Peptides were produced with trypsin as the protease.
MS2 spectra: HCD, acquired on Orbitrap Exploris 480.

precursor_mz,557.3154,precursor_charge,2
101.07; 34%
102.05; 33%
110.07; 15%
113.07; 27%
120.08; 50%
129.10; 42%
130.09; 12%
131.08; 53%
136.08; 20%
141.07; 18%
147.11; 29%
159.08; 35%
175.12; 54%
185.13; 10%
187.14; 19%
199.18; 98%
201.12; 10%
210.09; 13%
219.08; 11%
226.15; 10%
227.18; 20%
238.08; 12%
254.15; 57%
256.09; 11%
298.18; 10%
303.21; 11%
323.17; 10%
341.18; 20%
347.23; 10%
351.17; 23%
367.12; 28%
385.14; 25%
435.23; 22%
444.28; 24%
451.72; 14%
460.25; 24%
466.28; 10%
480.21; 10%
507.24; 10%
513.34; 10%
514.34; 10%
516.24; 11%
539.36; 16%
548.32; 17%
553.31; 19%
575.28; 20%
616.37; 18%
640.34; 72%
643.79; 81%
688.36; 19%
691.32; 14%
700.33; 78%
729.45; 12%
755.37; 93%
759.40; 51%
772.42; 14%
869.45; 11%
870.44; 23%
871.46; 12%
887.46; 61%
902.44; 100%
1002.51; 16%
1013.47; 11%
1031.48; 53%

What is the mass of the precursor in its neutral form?
1112.616 Da, obtained as 2 × (m/z − 1.00728).

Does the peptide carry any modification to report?
None.

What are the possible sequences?
IIQALDGVER, almost certain

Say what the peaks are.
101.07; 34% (imm Q)
102.05; 33% (imm E)
110.07; 15% (none)
113.07; 27% (none)
120.08; 50% (none)
129.10; 42% (none)
130.09; 12% (none)
131.08; 53% (none)
136.08; 20% (none)
141.07; 18% (none)
147.11; 29% (none)
159.08; 35% (none)
175.12; 54% (y1)
185.13; 10% (none)
187.14; 19% (none)
199.18; 98% (a2)
201.12; 10% (none)
210.09; 13% (none)
219.08; 11% (none)
226.15; 10% (none)
227.18; 20% (b2)
238.08; 12% (none)
254.15; 57% (none)
256.09; 11% (none)
298.18; 10% (none)
303.21; 11% (none)
323.17; 10% (none)
341.18; 20% (none)
347.23; 10% (none)
351.17; 23% (none)
367.12; 28% (none)
385.14; 25% (none)
435.23; 22% (y8-H2O 2+)
444.28; 24% (none)
451.72; 14% (none)
460.25; 24% (y4)
466.28; 10% (none)
480.21; 10% (none)
507.24; 10% (none)
513.34; 10% (none)
514.34; 10% (none)
516.24; 11% (none)
539.36; 16% (b5)
548.32; 17% (none)
553.31; 19% (none)
575.28; 20% (y5)
616.37; 18% (none)
640.34; 72% (none)
643.79; 81% (none)
688.36; 19% (y6)
691.32; 14% (none)
700.33; 78% (none)
729.45; 12% (none)
755.37; 93% (none)
759.40; 51% (y7)
772.42; 14% (none)
869.45; 11% (y8-H2O)
870.44; 23% (y8-NH3)
871.46; 12% (none)
887.46; 61% (y8)
902.44; 100% (none)
1002.51; 16% (none)
1013.47; 11% (none)
1031.48; 53% (none)

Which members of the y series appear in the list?
y1, y4, y5, y6, y7 and y8.